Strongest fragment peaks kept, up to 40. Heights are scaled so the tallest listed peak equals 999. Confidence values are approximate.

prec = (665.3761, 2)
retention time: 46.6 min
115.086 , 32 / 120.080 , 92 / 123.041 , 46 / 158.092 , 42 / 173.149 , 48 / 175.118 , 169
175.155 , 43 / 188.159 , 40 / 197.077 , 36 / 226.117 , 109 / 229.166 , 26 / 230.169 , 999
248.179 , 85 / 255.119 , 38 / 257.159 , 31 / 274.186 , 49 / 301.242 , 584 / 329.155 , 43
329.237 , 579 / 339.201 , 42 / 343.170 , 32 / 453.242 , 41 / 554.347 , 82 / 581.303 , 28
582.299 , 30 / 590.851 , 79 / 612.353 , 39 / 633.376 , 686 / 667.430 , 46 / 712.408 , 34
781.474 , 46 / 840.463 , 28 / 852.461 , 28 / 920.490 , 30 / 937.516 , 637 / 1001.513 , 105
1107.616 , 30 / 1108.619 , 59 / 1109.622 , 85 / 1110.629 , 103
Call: [TMT6plex]-VPQLNQM[Oxidation]VR
Probability correct: 99%
Other contenders: none found
Theoretical neutral mass: 1328.7437 Da; Error: -4.6 ppm; Bonds covered: 6 of 8; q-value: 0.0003; Measured neutral mass: 1328.738 Da
Peak assignments:
158.092: y1-NH3
175.118: y1
230.169: intact tag
257.159: y2-NH3
274.186: y2
301.242: a1
329.237: b1
339.201: internal PQL
453.242: internal PQLN
554.347: b3
581.303: internal PQLNQ
633.376: precursor-CH4SO++
667.430: b4
712.408: y6-CH4SO
781.474: b5
840.463: y7-CH4SO
937.516: y8-CH4SO
1001.513: y8

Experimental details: The origin of the sample is Mus musculus. Experimental condition: material: CD4+ T cell blasts; extract: streptavidin affinity purification; mixed: p110δ-AviTag vs control pull-down, unstimulated vs TCR-stimulated. Proteins were cut into peptides with trypsin. The instrument was Q Exactive Plus, and the fragmentation method was HCD.